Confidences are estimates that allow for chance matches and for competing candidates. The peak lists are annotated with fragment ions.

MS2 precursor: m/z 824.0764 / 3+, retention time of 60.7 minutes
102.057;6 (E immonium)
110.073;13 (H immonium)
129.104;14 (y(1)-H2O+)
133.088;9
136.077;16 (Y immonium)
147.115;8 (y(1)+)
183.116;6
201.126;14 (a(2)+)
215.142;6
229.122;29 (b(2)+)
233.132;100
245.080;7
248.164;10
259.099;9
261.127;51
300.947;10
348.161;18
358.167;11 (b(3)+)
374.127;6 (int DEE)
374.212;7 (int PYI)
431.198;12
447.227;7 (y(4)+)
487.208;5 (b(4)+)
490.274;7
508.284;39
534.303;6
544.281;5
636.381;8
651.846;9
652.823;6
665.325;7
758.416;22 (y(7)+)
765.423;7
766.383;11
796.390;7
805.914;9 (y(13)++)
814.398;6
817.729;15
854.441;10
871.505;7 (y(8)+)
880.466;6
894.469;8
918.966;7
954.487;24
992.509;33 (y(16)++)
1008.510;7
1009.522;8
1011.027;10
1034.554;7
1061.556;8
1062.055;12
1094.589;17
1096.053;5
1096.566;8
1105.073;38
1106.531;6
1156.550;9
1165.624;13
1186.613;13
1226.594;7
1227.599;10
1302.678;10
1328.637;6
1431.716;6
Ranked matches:
1) LDEEPYIYFEHYLPTLGNEK	90%
PTMs: none | Elemental formula: C116H164N24O36 | Mass error: +13.5 ppm | Bonds covered: 8 of 19 | Protein match: GntR family transcriptional regulator (CKN69_04230, A0A2R7ZV41) | Position in protein: 132-151 | Organism: Carnobacterium divergens | Precursor neutral mass: 2469.207 Da
Further peaks fit a co-eluting peptide: FGITAM[+15.9949]EITDEVFR/2 at m/z 822.91, with b(5)+ 490.274, y(6)+ 766.383, y(8)+ 1008.510, y(10)+ 1226.594

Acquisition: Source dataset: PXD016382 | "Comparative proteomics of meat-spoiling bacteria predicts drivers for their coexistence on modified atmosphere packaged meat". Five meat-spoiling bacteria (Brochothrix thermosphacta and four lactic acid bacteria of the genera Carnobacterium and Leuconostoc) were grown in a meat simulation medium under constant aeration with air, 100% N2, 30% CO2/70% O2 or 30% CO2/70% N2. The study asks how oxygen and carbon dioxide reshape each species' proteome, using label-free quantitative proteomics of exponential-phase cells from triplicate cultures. The sample: material: bacterial cells; medium: meat simulation medium; time: exponential growth phase. Enzymatic digestion was performed using trypsin. Which instrument and fragmentation? Q Exactive HF-X and HCD.